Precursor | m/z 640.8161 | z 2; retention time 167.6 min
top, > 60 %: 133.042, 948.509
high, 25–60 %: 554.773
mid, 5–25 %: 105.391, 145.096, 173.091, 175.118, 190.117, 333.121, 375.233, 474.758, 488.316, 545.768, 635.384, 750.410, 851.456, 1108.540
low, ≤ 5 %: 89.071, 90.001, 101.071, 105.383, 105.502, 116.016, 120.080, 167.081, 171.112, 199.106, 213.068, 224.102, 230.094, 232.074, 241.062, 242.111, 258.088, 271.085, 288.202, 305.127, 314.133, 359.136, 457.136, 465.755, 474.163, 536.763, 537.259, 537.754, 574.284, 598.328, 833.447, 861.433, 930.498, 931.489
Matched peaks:
| m/z | ion |
|---|---|
| 120.080 | immonium F |
| 133.042 | immonium C(cam) |
| 145.096 | a2 |
| 171.112 | int(PT-CO) |
| 173.091 | b2 |
| 175.118 | y1 |
| 199.106 | int(PT) |
| 230.094 | int(C[Carbamidomethyl]P-CO) |
| 232.074 | int(AC[Carbamidomethyl]) |
| 258.088 | int(C[Carbamidomethyl]P) |
| 288.202 | y2 |
| 305.127 | a3 |
| 314.133 | int(PTD) |
| 333.121 | b3 |
| 359.136 | int(C[Carbamidomethyl]PT) |
| 375.233 | y3 |
| 465.755 | y8-H2O++ |
| 474.163 | int(C[Carbamidomethyl]PTD) |
| 474.758 | y8++ |
| 488.316 | y4 |
| 545.768 | y9-H2O++ |
| 554.773 | y9++ |
| 574.284 | int(PTDFL) |
| 635.384 | y5 |
| 750.410 | y6 |
| 833.447 | y7-H2O |
| 851.456 | y7 |
| 930.498 | y8-H2O |
| 931.489 | y8-NH3 |
| 948.509 | y8 |
| 1108.540 | y9 |
Rank 1: TAC[Carbamidomethyl]PTDFLSIR
P(correct): 0.99
Bond coverage: 9 of 10
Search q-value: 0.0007
Cleavage: one end was not made by the enzyme
Residues the ladder does not order: T1-A2

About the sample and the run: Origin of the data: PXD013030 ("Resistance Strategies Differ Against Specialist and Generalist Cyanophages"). The sample: organism: Synechococcus; treatment: cyanophage infection. Proteins were proteolysed with trypsin. The fragmentation method was HCD, and the measurements were made on Q Exactive.